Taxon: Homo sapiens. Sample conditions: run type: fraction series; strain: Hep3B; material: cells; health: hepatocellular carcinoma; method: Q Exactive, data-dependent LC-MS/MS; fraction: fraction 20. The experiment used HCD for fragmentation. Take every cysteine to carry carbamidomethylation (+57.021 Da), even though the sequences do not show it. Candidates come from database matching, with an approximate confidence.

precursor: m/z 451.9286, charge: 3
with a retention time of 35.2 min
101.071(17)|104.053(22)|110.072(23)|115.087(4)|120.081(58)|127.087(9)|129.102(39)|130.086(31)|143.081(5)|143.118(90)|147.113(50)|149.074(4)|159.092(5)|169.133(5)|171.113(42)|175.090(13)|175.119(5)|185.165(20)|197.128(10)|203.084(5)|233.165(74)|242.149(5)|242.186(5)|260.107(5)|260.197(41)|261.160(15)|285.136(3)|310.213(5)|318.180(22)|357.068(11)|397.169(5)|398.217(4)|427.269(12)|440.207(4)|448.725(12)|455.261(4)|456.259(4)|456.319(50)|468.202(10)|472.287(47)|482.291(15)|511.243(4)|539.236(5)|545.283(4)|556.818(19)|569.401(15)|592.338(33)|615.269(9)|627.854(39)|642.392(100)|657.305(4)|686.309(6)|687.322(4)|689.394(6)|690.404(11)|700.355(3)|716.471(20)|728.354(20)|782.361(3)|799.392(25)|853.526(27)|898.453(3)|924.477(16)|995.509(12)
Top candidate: VAAMQHFLPVLK
Certainty: almost certain
Other possibilities: none close
Modified residues: none | Chemical formula: C64H104N16O14S | Precursor error: +0.1 ppm | Intensity explained: 68% | Bond coverage: 10 of 11 | Protein: Importin-7 (IPO7, O95373) | Protein's organism: Homo sapiens | Observed mass: 1352.764 Da | Stretches of unproven order: M4-Q5
Matched peaks: 147.113 [y1], 260.197 [y2], 456.319 [y4], 569.401 [y5], 716.471 [y6], 853.526 [y7], 427.269 [y7++], 556.818 [y9++], 592.338 [y10++], 627.854 [y11++], 171.113 [b2], 242.149 [b3], 898.453 [b8], 995.509 [b9], 129.102 [y1-H2O], 130.086 [y1-NH3], 242.186 [y2-H2O], 143.118 [a2], 115.087 [int(AA-CO)], 143.081 [int(AA)], 169.133 [int(PV-CO)], 175.090 [int(AM-CO)], 197.128 [int(PV)], 203.084 [int(AM)], 233.165 [int(FL-CO)], 260.107 [int(MQ)], 261.160 [int(FL)], 285.136 [int(HF)], 310.213 [int(LPV)], 398.217 [int(HFL)], 468.202 [int(AMQH)], 101.071 [imm(Q)], 104.053 [imm(M)], 110.072 [imm(H)], 120.081 [imm(F)]